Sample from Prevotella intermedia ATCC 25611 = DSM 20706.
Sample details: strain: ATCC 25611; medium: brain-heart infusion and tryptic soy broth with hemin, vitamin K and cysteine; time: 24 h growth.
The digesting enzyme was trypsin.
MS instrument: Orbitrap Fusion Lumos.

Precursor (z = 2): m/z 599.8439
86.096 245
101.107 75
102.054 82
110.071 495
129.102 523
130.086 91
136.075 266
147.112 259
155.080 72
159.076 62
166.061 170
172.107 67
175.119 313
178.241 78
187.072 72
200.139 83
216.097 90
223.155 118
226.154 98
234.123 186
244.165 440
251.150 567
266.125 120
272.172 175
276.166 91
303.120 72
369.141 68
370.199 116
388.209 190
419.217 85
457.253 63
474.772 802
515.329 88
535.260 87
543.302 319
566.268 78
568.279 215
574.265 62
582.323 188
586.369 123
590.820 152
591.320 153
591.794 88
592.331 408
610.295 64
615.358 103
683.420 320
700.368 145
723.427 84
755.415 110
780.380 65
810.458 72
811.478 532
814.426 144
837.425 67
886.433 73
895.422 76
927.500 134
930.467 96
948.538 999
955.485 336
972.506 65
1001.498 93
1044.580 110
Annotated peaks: 175.119 y1 +R, 272.172 y2 +P, 683.420 y6, 811.478 y7 +Q, 948.538 y8 +H, 474.772 y8++, 543.302 y9++ +H, 251.150 b2 +LH, 388.209 b3 +H, 814.426 b7, 370.199 b3-H2O, 223.155 a2, 266.125 int. HQ, 86.096 immonium L/I, 110.071 immonium H
Peptide call: LHHQNALIPR
How sure: firm, 99%
Other candidates: none found
Mods: none | Theoretical neutral mass: 1197.6731 Da | Intensity explained: 46% | Bonds covered: 7 of 9 | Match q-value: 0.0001 | Neutral mass: 1197.673 Da | Order taken from the database: N5-L7